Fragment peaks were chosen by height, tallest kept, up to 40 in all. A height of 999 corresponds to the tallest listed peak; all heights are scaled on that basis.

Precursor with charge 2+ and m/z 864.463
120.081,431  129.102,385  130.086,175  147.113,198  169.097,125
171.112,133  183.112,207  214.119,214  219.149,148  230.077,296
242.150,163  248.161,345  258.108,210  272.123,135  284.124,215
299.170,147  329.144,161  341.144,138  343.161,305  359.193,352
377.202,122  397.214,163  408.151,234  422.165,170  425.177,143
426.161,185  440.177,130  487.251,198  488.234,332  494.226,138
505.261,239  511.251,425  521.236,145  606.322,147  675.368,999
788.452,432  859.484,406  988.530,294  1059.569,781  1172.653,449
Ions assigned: 147.113 -> y1, 248.161 -> y2, 377.202 -> y3, 505.261 -> y4, 675.368 -> y6, 788.452 -> y7, 859.484 -> y8, 988.530 -> y9, 1059.569 -> y10, 1172.653 -> y11, 214.119 -> b3, 129.102 -> y1-18, 130.086 -> y1-17, 359.193 -> y3-18, 487.251 -> y4-18, 488.234 -> y4-17, 425.177 -> b5-18, 426.161 -> b5-17, 171.112 -> internal-LG, 230.077 -> internal-ND, 242.150 -> internal-LQ, 258.108 -> internal-QE, 272.123 -> internal-AEA, 299.170 -> internal-GLQ, 329.144 -> internal-VND, 343.161 -> internal-NDL
Putative peptide: GGVNDLLAEALGLQETK (prob. 99%)
PTMs: none
Formula: C74H126N20O27
Share of listed intensity explained: 73%
Bond coverage: 11 of 16
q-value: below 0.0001
Protein: GTP cyclohydrolase 1 type 2 homolog (BG04_1529, A0A0B6A8I8)
Position in protein: 111-127
Observed mass: 1726.911 Da

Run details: Species of origin: Priestia megaterium NBRC 15308 = ATCC 14581. Sample conditions: strain: NBRC 15308 (ATCC 14581). enzyme=trypsin. MS/MS acquired on Q Exactive.